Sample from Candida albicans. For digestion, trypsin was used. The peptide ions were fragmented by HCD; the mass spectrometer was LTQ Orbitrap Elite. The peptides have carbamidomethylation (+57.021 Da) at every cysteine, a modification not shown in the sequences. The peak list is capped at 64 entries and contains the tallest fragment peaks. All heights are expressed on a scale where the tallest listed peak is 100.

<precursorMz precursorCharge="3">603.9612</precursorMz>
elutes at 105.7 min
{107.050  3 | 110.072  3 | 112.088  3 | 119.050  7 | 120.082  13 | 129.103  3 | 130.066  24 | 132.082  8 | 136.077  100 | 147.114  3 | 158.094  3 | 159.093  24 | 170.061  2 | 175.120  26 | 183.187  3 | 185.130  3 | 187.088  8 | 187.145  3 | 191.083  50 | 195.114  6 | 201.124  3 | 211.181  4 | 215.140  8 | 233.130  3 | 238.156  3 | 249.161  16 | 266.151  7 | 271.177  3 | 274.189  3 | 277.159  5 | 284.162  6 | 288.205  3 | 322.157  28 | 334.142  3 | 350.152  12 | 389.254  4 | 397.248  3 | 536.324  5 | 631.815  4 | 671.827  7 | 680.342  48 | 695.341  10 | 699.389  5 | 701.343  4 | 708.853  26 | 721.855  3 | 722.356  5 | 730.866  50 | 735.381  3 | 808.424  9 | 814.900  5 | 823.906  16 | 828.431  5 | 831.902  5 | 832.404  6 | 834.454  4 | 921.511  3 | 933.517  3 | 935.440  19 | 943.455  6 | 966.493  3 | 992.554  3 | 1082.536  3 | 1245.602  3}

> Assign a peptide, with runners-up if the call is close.
- YWTPYRDEYFTLR	0.99

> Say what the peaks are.
175.120 (y1) | 288.205 (y2) | 389.254 (y3) | 536.324 (y4) | 699.389 (y5) | 828.431 (y6) | 943.455 (y7) | 631.815 (y9^2) | 680.342 (y10^2) | 730.866 (y11^2) | 823.906 (y12^2) | 350.152 (b2) | 158.094 (y1-NH3) | 271.177 (y2-NH3) | 1082.536 (y8-NH3) | 1245.602 (y9-NH3) | 671.827 (y10-NH3^2) | 721.855 (y11-H2O^2) | 722.356 (y11-NH3^2) | 814.900 (y12-H2O^2) | 322.157 (a2) | 187.145 (TL-CO internal) | 215.140 (TL internal) | 112.088 (imm R-NH3) | 120.082 (imm F) | 136.077 (imm Y) | 159.093 (imm W)

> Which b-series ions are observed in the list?
b2.

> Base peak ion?
The signal at m/z 136.077 corresponds to imm Y, namely the immonium ion of tyrosine.

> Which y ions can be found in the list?
y1, y2, y3, y4, y5, y6, y7, y9, y10, y11 and y12.